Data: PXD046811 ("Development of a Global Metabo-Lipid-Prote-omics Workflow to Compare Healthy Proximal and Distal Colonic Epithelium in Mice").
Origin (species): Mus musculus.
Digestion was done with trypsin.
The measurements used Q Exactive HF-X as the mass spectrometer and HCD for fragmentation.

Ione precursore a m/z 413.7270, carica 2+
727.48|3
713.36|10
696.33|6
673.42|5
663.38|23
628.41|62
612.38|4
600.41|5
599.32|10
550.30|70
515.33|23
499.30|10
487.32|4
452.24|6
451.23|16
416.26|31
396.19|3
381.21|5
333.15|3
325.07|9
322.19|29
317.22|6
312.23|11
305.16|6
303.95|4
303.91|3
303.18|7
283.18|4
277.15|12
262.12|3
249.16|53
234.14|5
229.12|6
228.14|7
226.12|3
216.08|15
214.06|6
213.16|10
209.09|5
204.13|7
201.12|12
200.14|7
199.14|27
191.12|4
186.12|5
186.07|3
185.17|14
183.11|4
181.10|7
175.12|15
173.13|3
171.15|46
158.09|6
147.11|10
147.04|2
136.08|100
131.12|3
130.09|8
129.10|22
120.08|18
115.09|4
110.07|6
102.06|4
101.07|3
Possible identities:
1) INFAFSK | strong
Modified residues: none | Chemical formula: C40H59N9O10 | Precursor mass error: +1.2 ppm | Share of listed intensity explained: 13% | From protein: Protein-glucosylgalactosylhydroxylysine glucosidase (Pgghg, Q8BP56) | Protein positions: 633-639 | Species: Mus musculus | Stretches of unproven order: F3-A4
Marked peaks:
y1 147.11
y2 234.14
y3 381.21
y5 599.32
y6 713.36
b2 228.14
y1-H2O 129.10
y1-NH3 130.09
y6-NH3 696.33
a2 200.14
F immonium 120.08
Probable co-eluting peptide: VVLVLAGR/2 at m/z 413.78, with y1 175.12, b2 199.14, y3 303.18, b3 312.23, y4 416.26, y5 515.33, y6 628.41, y7 727.48